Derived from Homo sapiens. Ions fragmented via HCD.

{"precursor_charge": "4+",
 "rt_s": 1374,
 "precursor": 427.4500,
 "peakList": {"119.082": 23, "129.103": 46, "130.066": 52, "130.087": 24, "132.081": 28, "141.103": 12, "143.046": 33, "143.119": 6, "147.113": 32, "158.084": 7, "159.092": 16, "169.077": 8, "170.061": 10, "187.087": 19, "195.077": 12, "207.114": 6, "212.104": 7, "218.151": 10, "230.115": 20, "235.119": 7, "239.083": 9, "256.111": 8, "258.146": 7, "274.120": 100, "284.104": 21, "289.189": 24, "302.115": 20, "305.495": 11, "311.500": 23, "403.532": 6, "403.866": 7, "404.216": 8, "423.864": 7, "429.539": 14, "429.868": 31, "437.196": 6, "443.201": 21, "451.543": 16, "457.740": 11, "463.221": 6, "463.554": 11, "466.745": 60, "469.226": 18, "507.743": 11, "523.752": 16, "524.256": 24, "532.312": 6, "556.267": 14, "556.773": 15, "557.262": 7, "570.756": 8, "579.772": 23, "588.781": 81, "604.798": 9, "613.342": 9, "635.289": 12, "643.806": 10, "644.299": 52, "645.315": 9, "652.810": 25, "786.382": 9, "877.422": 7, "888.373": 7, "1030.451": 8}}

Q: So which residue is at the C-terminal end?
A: It is lysine (K).

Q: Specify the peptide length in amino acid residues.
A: It contains 14 residues.

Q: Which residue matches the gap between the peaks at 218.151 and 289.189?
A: Spacing 71.038 -> alanine (A), residue mass 71.037.

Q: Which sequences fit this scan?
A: DWTQEDERDKDAAK
Assignment confidence: firm
Also possible: nothing close

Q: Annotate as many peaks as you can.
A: 274.120 [a(2)]; 588.781 [y(10)^2]; 466.745 [y(8)^2]; 644.299 [y(11)-NH3^2]; 129.103 [y(1)-H2O]; 147.113 [y(1)]; 652.810 [y(11)^2]; 524.256 [y(9)^2]; 289.189 [y(3)]; 130.087 [y(1)-NH3]; 311.500 [y(8)^3]; 579.772 [y(10)-H2O^2]; 284.104 [b(2)-H2O]; 230.115 [TQ internal]; 302.115 [b(2)]; 469.226 [y(12)^3]; 159.092 [imm(W)]; 457.740 [y(8)-H2O^2]; 643.806 [y(11)-H2O^2]; 218.151 [y(2)]; 404.216 [y(4)]; 258.146 [y(5)-NH3^2]; 212.104 [TQ-H2O internal]; 532.312 [y(5)]

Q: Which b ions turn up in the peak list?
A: b2.